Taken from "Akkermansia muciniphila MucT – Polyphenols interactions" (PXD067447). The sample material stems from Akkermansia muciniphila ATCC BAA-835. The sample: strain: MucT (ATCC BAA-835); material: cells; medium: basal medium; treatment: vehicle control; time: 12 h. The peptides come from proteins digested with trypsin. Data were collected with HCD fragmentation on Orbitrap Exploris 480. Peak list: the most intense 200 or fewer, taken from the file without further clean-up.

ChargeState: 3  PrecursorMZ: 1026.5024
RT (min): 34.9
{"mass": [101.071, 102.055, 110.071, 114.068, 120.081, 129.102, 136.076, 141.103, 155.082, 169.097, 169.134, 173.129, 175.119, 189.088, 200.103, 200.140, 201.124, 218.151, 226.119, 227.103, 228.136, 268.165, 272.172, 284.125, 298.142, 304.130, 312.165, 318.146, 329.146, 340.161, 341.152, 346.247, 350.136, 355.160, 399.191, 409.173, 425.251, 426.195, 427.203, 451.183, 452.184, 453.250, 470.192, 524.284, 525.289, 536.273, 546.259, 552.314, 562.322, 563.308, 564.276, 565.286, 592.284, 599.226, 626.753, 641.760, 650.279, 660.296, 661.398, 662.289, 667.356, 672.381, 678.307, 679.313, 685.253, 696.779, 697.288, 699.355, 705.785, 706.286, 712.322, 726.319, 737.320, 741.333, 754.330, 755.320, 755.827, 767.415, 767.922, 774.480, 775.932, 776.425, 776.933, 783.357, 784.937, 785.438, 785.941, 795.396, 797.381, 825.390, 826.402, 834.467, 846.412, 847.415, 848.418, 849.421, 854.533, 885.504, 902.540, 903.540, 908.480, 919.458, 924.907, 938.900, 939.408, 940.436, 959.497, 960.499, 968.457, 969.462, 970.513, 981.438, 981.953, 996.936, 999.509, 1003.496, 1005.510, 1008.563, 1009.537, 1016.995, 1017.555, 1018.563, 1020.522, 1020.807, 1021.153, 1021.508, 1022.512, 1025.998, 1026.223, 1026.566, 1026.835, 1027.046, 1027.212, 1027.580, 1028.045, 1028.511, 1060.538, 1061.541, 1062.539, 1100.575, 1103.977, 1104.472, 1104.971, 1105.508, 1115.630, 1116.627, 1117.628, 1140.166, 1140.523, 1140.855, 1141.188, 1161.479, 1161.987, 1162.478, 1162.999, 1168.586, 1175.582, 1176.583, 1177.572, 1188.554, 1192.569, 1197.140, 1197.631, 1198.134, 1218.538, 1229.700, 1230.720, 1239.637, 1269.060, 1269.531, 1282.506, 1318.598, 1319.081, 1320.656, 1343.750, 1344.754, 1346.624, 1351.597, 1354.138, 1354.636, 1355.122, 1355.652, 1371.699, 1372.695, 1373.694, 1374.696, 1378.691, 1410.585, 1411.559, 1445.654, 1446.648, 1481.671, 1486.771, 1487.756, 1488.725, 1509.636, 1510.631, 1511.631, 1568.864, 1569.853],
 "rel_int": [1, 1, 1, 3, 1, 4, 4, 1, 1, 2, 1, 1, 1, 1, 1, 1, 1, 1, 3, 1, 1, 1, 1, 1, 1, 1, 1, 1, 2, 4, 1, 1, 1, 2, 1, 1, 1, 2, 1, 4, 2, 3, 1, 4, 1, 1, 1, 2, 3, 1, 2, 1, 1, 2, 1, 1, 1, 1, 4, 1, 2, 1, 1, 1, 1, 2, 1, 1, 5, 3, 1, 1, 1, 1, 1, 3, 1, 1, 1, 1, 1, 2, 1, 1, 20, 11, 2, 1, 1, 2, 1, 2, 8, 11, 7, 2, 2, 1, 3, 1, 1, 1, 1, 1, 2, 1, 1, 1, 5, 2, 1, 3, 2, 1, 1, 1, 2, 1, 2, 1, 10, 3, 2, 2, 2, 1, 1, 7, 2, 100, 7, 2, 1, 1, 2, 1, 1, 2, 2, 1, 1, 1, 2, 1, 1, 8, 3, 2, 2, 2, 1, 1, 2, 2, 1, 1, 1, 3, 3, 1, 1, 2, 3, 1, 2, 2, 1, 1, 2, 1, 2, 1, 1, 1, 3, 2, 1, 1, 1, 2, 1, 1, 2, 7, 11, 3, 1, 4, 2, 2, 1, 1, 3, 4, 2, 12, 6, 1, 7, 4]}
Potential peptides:
  ASYSM[Oxidation]EPSHFEQVPQNLVDQIVSEKAK [90%]
Modifications: oxidation on M5; Elemental formula: C134H209N35O46S; Error: +1.4 ppm; Bond coverage: 16 of 26; From protein: Elongation factor G (fusA, B2UMU2)
Labelled peaks: 218.15 (y2), 346.25 (y3), 562.32 (y5), 661.40 (y6), 774.48 (y7), 902.54 (y8), 1017.56 (y9), 1116.63 (y10), 1229.70 (y11), 1343.75 (y12), 672.38 (y12++), 1568.86 (y14), 784.94 (y14++), 834.47 (y15++), 1197.14 (y21++), 1378.69 (y24++), 919.46 (y24+++), 409.17 (b4), 685.25 (b6), 1282.51 (b11), 641.76 (b11++), 1410.59 (b12), 705.79 (b12++), 1509.64 (b13), 755.32 (b13++), 924.91 (b16++), 981.44 (b17++), 129.10 (y1-H2O), 200.14 (y2-H2O), 201.12 (y2-NH3), 885.50 (y8-NH3), 775.93 (y14-H2O++), 776.43 (y14-NH3++), 304.13 (b3-H2O), 696.78 (b12-H2O++), 1020.81 (parent-NH3+++), 340.16 (internal PQN), 453.25 (internal QVPQ), 552.31 (internal PQNLV), 726.32 (internal PSHFEQ), 101.07 (immonium Q), 102.06 (immonium E), 110.07 (immonium H), 120.08 (immonium F), 136.08 (immonium Y), 706.29 (b12++ M+1), 755.83 (b13++ M+1), 776.93 (y14-NH3++ M+1), 785.44 (y14++ M+1), 785.94 (y14++ M+2), 903.54 (y8 M+1), 1018.56 (y9 M+1), 1117.63 (y10 M+1), 1344.75 (y12 M+1), 1510.63 (b13 M+1), 1511.63 (b13 M+2)
Likely interfering peptide: TSFDINPVDTIPGEGYAPR (2+), giving 175.12 (y1), 189.09 (b2), 272.17 (y2), 451.18 (b4), 678.31 (b6), 846.41 (y8), 959.50 (y9), 1060.54 (y10), 1371.70 (y13)